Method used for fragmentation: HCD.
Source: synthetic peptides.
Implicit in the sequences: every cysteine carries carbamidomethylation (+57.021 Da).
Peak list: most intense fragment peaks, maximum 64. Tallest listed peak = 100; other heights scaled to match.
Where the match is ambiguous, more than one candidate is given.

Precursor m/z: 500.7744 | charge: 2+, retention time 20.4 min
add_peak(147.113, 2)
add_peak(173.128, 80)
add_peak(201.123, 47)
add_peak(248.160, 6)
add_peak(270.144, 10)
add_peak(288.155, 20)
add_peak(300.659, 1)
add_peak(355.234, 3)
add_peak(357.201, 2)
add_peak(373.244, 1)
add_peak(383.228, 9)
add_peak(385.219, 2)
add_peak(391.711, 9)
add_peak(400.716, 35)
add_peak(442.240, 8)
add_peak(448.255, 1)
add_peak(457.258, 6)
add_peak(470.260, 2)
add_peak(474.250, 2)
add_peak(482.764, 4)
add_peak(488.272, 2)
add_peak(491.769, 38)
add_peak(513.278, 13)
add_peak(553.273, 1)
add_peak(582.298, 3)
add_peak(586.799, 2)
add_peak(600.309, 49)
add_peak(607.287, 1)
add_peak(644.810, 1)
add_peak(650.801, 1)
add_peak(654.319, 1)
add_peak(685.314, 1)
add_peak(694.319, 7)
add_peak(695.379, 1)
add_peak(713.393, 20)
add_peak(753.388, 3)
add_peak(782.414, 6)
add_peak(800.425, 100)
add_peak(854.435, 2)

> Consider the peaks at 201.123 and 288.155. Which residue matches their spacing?
The observed gap, 87.032, agrees with the residue mass of serine (S), 87.032.

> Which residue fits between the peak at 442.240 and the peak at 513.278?
For a gap of 71.038, the match is alanine (A), with residue mass 71.037.

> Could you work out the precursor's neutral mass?
Result 999.534 Da; calc: (m/z − 1.00728) × 2.

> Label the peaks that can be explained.
147.113 y1 +K
248.160 y2 +T
385.219 y3 +H
442.240 y4 +G
513.278 y5 +A
600.309 y6 +S
300.659 y6²⁺
713.393 y7 +L
357.201 y7²⁺
800.425 y8 +S
400.716 y8²⁺
457.258 y9²⁺ +L
201.123 b2 +SL
288.155 b3 +S
488.272 b5 +LS
753.388 b8 +AGH
854.435 b9 +T
582.298 y6-H2O
695.379 y7-H2O
782.414 y8-H2O
391.711 y8-H2O²⁺
448.255 y9-H2O²⁺
270.144 b3-H2O
383.228 b4-H2O
470.260 b5-H2O
173.128 a2
491.769 precursor-H2O²⁺

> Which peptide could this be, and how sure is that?
SLSLSAGHTK - 0.99

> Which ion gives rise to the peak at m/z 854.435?
The peak at m/z 854.435 comes from b9, that is, the first 9 residues (SLSLSAGHT), charge 1+.

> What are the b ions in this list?
b2, b3, b5, b8 and b9.